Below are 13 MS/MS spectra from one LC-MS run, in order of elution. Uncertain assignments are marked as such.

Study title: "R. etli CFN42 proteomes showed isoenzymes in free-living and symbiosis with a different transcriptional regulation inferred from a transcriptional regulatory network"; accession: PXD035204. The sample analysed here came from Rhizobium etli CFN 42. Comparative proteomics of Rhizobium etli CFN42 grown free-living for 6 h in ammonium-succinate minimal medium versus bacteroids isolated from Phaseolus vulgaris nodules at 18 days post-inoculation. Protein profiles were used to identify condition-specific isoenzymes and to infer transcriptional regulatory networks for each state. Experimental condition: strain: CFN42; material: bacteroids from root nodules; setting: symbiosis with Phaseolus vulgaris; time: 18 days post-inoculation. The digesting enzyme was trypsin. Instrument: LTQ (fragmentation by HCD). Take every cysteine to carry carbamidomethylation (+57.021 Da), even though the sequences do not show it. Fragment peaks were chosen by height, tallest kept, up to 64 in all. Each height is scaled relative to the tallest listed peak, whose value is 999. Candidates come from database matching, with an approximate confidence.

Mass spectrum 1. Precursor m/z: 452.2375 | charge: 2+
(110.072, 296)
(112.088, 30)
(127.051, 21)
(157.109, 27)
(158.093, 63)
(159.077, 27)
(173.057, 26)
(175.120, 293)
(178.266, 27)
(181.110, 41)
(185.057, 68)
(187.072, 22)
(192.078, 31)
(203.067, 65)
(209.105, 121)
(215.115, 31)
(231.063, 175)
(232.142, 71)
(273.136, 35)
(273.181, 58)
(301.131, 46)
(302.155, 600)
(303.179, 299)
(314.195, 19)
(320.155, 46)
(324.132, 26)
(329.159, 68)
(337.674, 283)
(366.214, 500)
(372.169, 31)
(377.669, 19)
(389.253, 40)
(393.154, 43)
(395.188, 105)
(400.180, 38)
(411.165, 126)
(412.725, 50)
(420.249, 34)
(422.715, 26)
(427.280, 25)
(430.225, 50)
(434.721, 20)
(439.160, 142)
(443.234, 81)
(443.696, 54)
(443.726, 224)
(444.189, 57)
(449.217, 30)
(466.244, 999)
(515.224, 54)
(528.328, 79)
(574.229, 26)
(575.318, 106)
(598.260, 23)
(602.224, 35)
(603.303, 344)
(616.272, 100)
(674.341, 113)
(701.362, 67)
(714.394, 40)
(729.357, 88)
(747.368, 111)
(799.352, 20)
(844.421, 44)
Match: RGDGETIR
Match confidence: 0.98
Mods: none; Calculated monoisotopic mass: 902.4570 Da; Mass error: +3.8 ppm; Intensity explained: 20%; Protein: Adenylate cyclase protein (cyaA, Q2K038); Species: Rhizobium etli
Assignments: y1+ = 175.12; y3+ = 389.25; y5+ = 575.32; y7+ = 747.37; b3+ = 329.16; b5+ = 515.22; b6+ = 616.27; b7+ = 729.36; y1-H2O+ = 157.11; y1-NH3+ = 158.09; b6-H2O+ = 598.26; a7+ = 701.36; p-H2O++ = 443.23; p-NH3++ = 443.73; imm(R-NH3) = 112.09
Likely also present: DDAHYAGR, charge 2, m/z 452.70; its peaks: b2+ = 231.06; y2+ = 232.14; y3+ = 303.18; b4+ = 439.16; y4+ = 466.24; b5+ = 602.22; y5+ = 603.30; y6+ = 674.34

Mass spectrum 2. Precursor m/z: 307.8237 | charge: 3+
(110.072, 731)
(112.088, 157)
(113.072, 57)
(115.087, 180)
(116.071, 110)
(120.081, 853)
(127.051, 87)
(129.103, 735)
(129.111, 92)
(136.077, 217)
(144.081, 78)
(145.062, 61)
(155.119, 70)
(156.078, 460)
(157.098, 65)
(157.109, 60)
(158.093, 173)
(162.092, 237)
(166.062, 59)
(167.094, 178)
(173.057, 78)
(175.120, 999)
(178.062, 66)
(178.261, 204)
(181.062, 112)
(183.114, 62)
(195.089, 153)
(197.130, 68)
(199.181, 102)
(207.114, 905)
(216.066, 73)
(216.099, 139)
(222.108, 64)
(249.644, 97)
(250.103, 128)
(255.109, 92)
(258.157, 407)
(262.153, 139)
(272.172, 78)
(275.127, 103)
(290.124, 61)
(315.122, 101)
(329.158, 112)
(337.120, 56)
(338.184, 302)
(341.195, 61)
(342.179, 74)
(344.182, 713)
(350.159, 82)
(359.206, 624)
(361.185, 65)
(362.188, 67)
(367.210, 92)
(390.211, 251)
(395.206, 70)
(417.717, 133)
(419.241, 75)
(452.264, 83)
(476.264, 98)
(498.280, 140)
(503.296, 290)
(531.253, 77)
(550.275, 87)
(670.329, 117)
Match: SFGDRPSR
Match confidence: 0.99
Mods: none; Calculated monoisotopic mass: 920.4464 Da; Mass error: +3.1 ppm; Intensity explained: 47%; Protein: Pseudouridine synthase (rluB, Q2KBZ0); Species: Rhizobium etli
Assignments: y1+ = 175.12; y2+ = 262.15; y3+ = 359.21; y4++ = 258.16; y6++ = 344.18; y7++ = 417.72; y1-H2O+ = 157.11; y1-NH3+ = 158.09; y3-H2O+ = 341.20; y3-NH3+ = 342.18; y4-NH3+ = 498.28; y4-NH3++ = 249.64; y6-NH3+ = 670.33; a2+ = 207.11; int. GD-CO = 145.06; int. GD = 173.06; int. GDR = 329.16; imm(R-NH3) = 112.09; imm(F) = 120.08

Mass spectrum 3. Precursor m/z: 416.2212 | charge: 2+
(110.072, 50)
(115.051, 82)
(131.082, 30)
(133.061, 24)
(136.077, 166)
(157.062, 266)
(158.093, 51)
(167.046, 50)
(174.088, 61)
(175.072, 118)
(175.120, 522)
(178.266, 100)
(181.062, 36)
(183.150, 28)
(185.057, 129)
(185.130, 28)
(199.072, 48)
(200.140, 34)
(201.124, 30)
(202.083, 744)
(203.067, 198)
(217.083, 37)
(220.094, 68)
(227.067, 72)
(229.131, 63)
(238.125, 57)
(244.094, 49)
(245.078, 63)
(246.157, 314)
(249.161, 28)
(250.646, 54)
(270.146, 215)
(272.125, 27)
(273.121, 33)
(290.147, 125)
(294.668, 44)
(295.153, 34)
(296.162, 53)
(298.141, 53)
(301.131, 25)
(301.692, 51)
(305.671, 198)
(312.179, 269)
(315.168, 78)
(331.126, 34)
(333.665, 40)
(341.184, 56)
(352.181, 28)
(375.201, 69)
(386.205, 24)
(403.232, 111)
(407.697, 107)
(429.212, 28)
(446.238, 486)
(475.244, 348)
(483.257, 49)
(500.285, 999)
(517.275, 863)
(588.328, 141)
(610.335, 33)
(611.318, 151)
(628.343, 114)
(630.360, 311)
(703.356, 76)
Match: SNIAAEAR
Match confidence: 0.99
Mods: none; Calculated monoisotopic mass: 830.4246 Da; Mass error: +3.9 ppm; Intensity explained: 43%; Protein: Hypothetical conserved protein (RHE_CH00462, Q2KD03); Species: Rhizobium etli
Assignments: y1+ = 175.12; y2+ = 246.16; y3+ = 375.20; y4+ = 446.24; y5+ = 517.28; y6+ = 630.36; b2+ = 202.08; b3+ = 315.17; b4+ = 386.21; y1-NH3+ = 158.09; y2-NH3+ = 229.13; y4-NH3+ = 429.21; b2-NH3+ = 185.06; b3-NH3+ = 298.14; a2+ = 174.09; int. IA = 185.13; int. AAE = 272.13

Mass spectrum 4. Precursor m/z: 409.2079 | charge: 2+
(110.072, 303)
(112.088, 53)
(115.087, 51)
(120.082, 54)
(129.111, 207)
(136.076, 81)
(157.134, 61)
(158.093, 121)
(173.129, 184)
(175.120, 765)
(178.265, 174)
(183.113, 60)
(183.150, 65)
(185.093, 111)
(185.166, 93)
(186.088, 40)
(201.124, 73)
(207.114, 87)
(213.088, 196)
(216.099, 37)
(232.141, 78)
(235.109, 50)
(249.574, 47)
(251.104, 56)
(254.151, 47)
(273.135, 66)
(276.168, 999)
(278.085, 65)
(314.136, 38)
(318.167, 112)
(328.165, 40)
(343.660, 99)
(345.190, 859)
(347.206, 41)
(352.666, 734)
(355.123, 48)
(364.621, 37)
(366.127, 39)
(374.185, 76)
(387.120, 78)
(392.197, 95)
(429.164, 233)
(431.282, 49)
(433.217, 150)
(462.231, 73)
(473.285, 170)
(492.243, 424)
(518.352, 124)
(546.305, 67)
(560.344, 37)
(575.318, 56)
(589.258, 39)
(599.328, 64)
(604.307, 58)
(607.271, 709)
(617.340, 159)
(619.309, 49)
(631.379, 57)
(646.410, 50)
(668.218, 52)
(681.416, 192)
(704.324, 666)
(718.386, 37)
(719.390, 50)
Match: IPDTDTR
Match confidence: 0.99
Mods: none; Calculated monoisotopic mass: 816.3977 Da; Mass error: +4.3 ppm; Intensity explained: 52%; Protein: Bifunctional protein PutA (putA, Q2JYR2); Species: Rhizobium etli
Assignments: y1+ = 175.12; y2+ = 276.17; y4+ = 492.24; y5+ = 607.27; y6+ = 704.32; y6++ = 352.67; y1-NH3+ = 158.09; y5-H2O+ = 589.26; y6-H2O++ = 343.66; a2+ = 183.15; int. PD-CO = 185.09; int. PD = 213.09; int. PDT = 314.14; int. PDTD = 429.16; imm(R-NH3) = 112.09
Likely also present: VTAIGGGSR, charge 2, m/z 409.23; its peaks: b2+ = 201.12; y5+ = 433.22; y6+ = 546.31; y7+ = 617.34; y8+ = 718.39

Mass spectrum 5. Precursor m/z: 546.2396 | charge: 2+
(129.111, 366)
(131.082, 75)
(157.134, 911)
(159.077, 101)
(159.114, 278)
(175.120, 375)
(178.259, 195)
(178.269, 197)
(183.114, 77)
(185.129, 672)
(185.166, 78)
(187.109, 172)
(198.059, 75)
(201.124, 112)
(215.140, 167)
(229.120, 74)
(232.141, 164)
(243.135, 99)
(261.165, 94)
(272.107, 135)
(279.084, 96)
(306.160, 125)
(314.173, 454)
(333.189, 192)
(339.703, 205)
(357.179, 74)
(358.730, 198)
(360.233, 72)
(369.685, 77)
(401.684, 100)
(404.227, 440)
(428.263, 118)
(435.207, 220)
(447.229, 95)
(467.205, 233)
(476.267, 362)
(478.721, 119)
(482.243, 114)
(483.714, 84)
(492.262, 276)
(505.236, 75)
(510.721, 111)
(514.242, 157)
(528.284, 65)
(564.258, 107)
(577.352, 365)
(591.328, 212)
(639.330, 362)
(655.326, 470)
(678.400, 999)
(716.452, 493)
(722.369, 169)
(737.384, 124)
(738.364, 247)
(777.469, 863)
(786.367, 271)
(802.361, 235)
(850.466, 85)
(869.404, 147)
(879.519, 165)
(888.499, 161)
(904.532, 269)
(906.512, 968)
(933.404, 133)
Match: ASMM[+15.9949]YGLM[+15.9949]R
Match confidence: 0.50
Lower-ranked matches: ASM[+15.9949]M[+15.9949]YGLMR 0.35
Assignments (top candidate): y1+ = 175.12; y4+ = 492.26; y5+ = 655.33; y6+ = 802.36; y6++ = 401.68; y7+ = 933.40; y7++ = 467.21; y8++ = 510.72; b2+ = 159.08; y4-CH4SO+ = 428.26; y5-CH4SO+ = 591.33; y6-CH4SO+ = 738.36; y6-CH4SO++ = 369.69; y7-CH4SO+ = 869.40; y7-CH4SO++ = 435.21; y8-CH4SO++ = 478.72; b3-H2O+ = 272.11; a2+ = 131.08; p-CH4SO++ = 514.24

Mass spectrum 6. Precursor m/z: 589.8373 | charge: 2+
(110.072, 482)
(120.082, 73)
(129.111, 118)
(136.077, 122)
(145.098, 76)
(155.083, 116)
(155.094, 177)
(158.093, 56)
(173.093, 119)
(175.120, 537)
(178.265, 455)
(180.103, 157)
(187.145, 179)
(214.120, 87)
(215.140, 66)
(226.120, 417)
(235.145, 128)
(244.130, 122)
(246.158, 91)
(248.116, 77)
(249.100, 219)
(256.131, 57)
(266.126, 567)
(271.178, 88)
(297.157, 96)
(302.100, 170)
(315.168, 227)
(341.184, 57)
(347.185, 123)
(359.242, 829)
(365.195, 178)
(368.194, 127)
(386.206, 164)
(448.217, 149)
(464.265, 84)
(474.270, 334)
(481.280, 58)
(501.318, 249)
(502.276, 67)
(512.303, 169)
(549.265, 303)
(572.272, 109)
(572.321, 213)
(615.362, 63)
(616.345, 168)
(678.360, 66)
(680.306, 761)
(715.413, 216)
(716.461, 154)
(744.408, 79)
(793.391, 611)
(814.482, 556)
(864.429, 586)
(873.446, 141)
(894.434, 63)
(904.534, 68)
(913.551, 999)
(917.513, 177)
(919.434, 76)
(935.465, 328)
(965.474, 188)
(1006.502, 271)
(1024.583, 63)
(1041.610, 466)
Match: HQVVVDVINR
Match confidence: 0.99
Mods: none; Calculated monoisotopic mass: 1177.6568 Da; Mass error: +2.8 ppm; Intensity explained: 37%; Protein: Hypothetical conserved protein (RHE_CH01242, Q2KAT9); Species: Rhizobium etli
Assignments: y1+ = 175.12; y4+ = 501.32; y5+ = 616.35; y6+ = 715.41; y7+ = 814.48; y8+ = 913.55; y9+ = 1041.61; b2+ = 266.13; b3+ = 365.20; b4+ = 464.27; b6+ = 678.36; y1-NH3+ = 158.09; y9-NH3+ = 1024.58; y9-H2O++ = 512.30; b2-H2O+ = 248.12; b2-NH3+ = 249.10; b3-H2O+ = 347.19; imm(H) = 110.07
Likely also present: ATAAAIMTGTDR, charge 2, m/z 589.80; its peaks: b2+ = 173.09; b3+ = 244.13; b4+ = 315.17; b5+ = 386.21; y4+ = 448.22; y5+ = 549.27; y6+ = 680.31; y7+ = 793.39; y8+ = 864.43; y9+ = 935.47; y10+ = 1006.50

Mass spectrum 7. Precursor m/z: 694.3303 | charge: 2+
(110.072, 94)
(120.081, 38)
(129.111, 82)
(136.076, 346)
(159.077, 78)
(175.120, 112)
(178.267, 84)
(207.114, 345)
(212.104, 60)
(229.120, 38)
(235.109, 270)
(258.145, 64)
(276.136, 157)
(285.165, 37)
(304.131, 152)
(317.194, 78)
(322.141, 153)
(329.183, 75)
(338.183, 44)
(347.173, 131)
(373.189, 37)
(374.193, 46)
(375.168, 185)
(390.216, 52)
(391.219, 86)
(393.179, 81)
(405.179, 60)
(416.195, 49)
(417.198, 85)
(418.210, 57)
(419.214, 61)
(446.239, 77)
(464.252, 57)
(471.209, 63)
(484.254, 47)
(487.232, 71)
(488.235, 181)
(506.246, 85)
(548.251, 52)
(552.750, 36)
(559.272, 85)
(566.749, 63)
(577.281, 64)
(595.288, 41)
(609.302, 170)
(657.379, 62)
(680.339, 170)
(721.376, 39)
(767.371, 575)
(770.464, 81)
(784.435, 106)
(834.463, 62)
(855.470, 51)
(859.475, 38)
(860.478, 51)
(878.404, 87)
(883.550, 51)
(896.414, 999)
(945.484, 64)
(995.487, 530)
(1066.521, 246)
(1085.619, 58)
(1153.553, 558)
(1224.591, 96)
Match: YASAVESAYEAAR
Match confidence: 0.99
Mods: none; Calculated monoisotopic mass: 1386.6416 Da; Mass error: +3.2 ppm; Intensity explained: 67%; Protein: Probable multidrug ABC transporter, ATP-binding protein (RHE_CH03507, Q2K4H3); Species: Rhizobium etli
Assignments: y1+ = 175.12; y3+ = 317.19; y4+ = 446.24; y5+ = 609.30; y6+ = 680.34; y7+ = 767.37; y8+ = 896.41; y9+ = 995.49; y10+ = 1066.52; y11+ = 1153.55; y11++ = 577.28; y12+ = 1224.59; b2+ = 235.11; b3+ = 322.14; b4+ = 393.18; y8-H2O+ = 878.40; b3-H2O+ = 304.13; b4-H2O+ = 375.17; a2+ = 207.11; int. AS = 159.08; int. VE = 229.12; int. SAV = 258.15; int. ASAV = 329.18; imm(Y) = 136.08

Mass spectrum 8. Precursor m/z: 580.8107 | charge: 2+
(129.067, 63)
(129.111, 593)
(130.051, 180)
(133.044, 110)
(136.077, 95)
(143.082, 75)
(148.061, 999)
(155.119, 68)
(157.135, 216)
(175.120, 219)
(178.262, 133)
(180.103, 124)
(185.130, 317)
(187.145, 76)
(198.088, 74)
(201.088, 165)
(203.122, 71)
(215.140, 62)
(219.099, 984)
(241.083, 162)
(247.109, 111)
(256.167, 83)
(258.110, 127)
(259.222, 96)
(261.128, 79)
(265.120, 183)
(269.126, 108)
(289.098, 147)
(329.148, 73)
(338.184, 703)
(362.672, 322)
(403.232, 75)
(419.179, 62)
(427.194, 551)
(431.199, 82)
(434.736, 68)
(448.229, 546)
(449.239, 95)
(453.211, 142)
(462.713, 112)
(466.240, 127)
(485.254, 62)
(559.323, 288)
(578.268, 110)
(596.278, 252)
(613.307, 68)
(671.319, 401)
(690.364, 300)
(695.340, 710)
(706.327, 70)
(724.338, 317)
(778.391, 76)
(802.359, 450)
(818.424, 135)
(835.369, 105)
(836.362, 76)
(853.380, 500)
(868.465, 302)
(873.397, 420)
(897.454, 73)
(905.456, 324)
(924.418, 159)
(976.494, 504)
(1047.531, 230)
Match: IAASQMGVLDR
Match confidence: 0.99
Mods: none; Calculated monoisotopic mass: 1159.6019 Da; Mass error: +4.2 ppm; Intensity explained: 18%; Protein: Membrane-anchored protein (Osmotically inducible protein) (RHE_CH00620, Q2KCK0); Species: Rhizobium etli
Assignments: y1+ = 175.12; y3+ = 403.23; y5+ = 559.32; y6+ = 690.36; y7+ = 818.42; y8+ = 905.46; y9+ = 976.49; y10+ = 1047.53; b2+ = 185.13; b3+ = 256.17; a2+ = 157.14

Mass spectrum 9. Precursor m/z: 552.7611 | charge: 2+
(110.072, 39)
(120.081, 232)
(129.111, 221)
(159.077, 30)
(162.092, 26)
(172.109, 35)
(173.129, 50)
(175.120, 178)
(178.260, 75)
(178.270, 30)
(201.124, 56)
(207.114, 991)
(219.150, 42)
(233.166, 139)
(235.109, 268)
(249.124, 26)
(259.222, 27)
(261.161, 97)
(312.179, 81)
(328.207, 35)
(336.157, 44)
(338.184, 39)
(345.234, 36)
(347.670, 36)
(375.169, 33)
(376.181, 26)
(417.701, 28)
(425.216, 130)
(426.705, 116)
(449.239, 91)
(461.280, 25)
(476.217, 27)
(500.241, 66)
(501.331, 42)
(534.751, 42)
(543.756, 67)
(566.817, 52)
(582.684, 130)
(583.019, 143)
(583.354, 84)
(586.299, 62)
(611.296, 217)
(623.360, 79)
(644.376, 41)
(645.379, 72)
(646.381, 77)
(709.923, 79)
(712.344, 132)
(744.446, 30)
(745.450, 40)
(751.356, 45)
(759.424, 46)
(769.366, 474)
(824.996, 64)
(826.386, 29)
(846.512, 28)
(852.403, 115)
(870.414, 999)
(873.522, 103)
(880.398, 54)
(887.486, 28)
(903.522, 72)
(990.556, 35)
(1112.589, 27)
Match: SFTGTWSYR
Match confidence: 0.99
Mods: none; Calculated monoisotopic mass: 1103.5036 Da; Mass error: +3.7 ppm; Intensity explained: 62%; Protein: Hypothetical conserved protein (RHE_PD00034, Q8KKW4); Species: Rhizobium etli
Assignments: y1+ = 175.12; y2+ = 338.18; y3+ = 425.22; y4+ = 611.30; y5+ = 712.34; y6+ = 769.37; y7+ = 870.41; b2+ = 235.11; b3+ = 336.16; y5-H2O++ = 347.67; y6-H2O+ = 751.36; y6-H2O++ = 376.18; y7-H2O+ = 852.40; y7-H2O++ = 426.71; y8-H2O++ = 500.24; b4-H2O+ = 375.17; b5-H2O+ = 476.22; a2+ = 207.11; p-H2O++ = 543.76; int. TG = 159.08; int. FT = 249.12; imm(F) = 120.08

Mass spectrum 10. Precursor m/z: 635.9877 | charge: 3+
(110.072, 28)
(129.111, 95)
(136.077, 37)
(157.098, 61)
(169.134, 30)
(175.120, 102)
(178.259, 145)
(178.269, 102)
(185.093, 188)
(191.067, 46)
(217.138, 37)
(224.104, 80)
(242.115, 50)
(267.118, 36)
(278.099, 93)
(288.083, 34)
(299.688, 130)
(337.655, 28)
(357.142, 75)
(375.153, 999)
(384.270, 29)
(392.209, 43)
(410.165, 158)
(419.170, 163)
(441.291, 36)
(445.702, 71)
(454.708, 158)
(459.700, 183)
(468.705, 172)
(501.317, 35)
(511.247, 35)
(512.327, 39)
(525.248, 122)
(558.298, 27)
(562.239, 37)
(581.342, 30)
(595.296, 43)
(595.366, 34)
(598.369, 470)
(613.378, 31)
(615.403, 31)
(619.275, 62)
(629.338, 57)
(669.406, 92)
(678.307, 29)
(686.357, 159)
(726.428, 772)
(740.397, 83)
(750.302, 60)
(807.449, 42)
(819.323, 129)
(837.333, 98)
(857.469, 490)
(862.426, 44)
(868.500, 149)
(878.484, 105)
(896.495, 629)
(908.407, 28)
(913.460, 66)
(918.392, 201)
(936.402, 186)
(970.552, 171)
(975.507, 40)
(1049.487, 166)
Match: ASHEHGMSVLMGAPNIVR
Match confidence: 0.99
Mods: none; Calculated monoisotopic mass: 1904.9349 Da; Mass error: +3.3 ppm; Intensity explained: 50%; Protein: Phosphonate metabolism protein (phnM1, Q2KDV6); Species: Rhizobium etli
Assignments: y1+ = 175.12; y4+ = 501.32; y5+ = 598.37; y5++ = 299.69; y6+ = 669.41; y7+ = 726.43; y8+ = 857.47; y9+ = 970.55; b5+ = 562.24; b7+ = 750.30; b8+ = 837.33; b8++ = 419.17; b9+ = 936.40; b9++ = 468.71; b10+ = 1049.49; b10++ = 525.25; b12++ = 619.28; y5-NH3+ = 581.34; b8-H2O+ = 819.32; b8-H2O++ = 410.17; b9-H2O+ = 918.39; b9-H2O++ = 459.70; a9+ = 908.41; imm(H) = 110.07

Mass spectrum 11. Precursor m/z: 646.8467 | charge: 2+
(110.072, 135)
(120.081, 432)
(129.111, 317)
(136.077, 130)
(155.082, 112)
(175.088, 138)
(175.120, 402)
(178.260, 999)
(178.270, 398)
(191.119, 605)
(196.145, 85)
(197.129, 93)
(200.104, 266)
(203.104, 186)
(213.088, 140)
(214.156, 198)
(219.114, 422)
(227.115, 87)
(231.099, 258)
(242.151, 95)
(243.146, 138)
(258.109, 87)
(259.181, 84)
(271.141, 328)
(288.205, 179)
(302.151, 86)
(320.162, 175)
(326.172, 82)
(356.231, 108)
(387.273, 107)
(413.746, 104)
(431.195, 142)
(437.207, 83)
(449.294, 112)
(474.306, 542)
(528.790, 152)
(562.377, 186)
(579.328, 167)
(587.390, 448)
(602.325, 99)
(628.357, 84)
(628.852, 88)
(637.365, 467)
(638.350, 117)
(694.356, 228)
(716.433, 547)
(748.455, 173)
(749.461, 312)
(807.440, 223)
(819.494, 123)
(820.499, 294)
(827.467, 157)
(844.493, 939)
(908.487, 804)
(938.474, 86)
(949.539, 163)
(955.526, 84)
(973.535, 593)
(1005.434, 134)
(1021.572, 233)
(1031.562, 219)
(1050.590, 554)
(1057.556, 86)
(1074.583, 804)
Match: AFTEQEISVLR
Match confidence: 0.99
Mods: none; Calculated monoisotopic mass: 1291.6772 Da; Mass error: +1.3 ppm; Intensity explained: 47%; Protein: tRNA (cytidine/uridine-2'-O-)-methyltransferase TrmJ (trmJ, Q2K7U1); Species: Rhizobium etli
Assignments: y1+ = 175.12; y2+ = 288.21; y3+ = 387.27; y4+ = 474.31; y5+ = 587.39; y6+ = 716.43; y7+ = 844.49; y8+ = 973.54; y9+ = 1074.58; b2+ = 219.11; b3+ = 320.16; y7-NH3+ = 827.47; y7-H2O++ = 413.75; y8-H2O+ = 955.53; y9-NH3+ = 1057.56; y9-H2O++ = 528.79; y10-H2O++ = 602.33; b3-H2O+ = 302.15; b4-H2O+ = 431.20; a2+ = 191.12; int. TE-CO = 203.10; int. TE-H2O = 213.09; int. TE = 231.10; int. EQ = 258.11; imm(F) = 120.08
Likely also present: AGAAITIDAAYVR, charge 2, m/z 646.36; its peaks: b3+ = 200.10; b4+ = 271.14; y5+ = 579.33; y6+ = 694.36; y7+ = 807.44; y8+ = 908.49; y9+ = 1021.57

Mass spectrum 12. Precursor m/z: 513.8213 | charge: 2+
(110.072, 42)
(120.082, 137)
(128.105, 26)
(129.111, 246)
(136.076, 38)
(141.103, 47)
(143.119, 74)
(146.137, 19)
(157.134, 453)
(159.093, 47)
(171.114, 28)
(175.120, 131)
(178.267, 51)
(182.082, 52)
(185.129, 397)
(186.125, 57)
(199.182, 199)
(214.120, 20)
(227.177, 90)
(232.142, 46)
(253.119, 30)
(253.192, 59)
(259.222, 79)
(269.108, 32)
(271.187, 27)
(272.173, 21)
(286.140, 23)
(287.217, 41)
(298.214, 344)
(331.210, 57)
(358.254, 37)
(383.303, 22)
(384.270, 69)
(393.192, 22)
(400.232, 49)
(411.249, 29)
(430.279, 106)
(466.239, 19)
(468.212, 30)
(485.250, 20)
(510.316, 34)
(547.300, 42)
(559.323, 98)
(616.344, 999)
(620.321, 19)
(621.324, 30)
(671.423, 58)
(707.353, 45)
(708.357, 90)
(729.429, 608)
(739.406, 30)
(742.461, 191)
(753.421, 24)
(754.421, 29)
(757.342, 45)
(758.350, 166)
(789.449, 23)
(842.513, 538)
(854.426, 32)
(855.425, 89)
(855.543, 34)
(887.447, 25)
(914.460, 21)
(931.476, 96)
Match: AILLGEVVGR
Match confidence: 0.99
Mods: none; Calculated monoisotopic mass: 1025.6233 Da; Mass error: +4.6 ppm; Intensity explained: 63%; Protein: Protein nucleotidyltransferase YdiU (ydiU, Q2KAV8); Species: Rhizobium etli
Assignments: y1+ = 175.12; y2+ = 232.14; y3+ = 331.21; y4+ = 430.28; y5+ = 559.32; y6+ = 616.34; y7+ = 729.43; y8+ = 842.51; b2+ = 185.13; b3+ = 298.21; a2+ = 157.13; int. LG-CO = 143.12; int. LG = 171.11; int. IL-CO = 199.18; int. IL = 227.18; int. GEV = 286.14

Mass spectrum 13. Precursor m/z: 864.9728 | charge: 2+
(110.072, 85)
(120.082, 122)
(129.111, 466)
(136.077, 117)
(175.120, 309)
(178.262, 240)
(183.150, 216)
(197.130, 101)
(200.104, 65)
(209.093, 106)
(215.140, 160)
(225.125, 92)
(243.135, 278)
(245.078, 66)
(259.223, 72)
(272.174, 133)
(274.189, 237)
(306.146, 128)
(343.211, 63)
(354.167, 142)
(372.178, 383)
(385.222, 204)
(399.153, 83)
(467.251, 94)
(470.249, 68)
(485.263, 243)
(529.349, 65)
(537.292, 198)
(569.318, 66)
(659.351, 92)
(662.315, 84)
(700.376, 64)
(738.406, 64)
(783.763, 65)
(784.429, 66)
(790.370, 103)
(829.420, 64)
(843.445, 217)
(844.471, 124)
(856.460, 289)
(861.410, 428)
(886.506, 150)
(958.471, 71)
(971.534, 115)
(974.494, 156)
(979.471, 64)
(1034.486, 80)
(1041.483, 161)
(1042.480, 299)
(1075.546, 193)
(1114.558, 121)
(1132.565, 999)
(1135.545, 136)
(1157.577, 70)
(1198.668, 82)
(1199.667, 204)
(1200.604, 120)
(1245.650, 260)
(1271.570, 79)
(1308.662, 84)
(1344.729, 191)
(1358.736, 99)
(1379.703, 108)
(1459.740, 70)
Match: RLDMLVDEVELIQR
Match confidence: 0.90
Mods: none; Calculated monoisotopic mass: 1727.9240 Da; Mass error: +4.1 ppm; Intensity explained: 15%; Protein: Dihydroxy-acid dehydratase protein (ilvDc, Q2K192); Species: Rhizobium etli
Assignments: y1+ = 175.12; y4+ = 529.35; y7+ = 886.51; y11+ = 1344.73; b3+ = 385.22; b7+ = 843.45; b10+ = 1200.60; p-NH3++ = 856.46
Likely also present: EIELIGTIAQSADDVR, charge 2, m/z 865.46; its peaks: b2+ = 243.14; y2+ = 274.19; b3+ = 372.18; b4+ = 485.26; y6+ = 662.32; y7+ = 790.37; y8+ = 861.41; y9+ = 974.49; y10+ = 1075.55; y11+ = 1132.57; y12+ = 1245.65; y13+ = 1358.74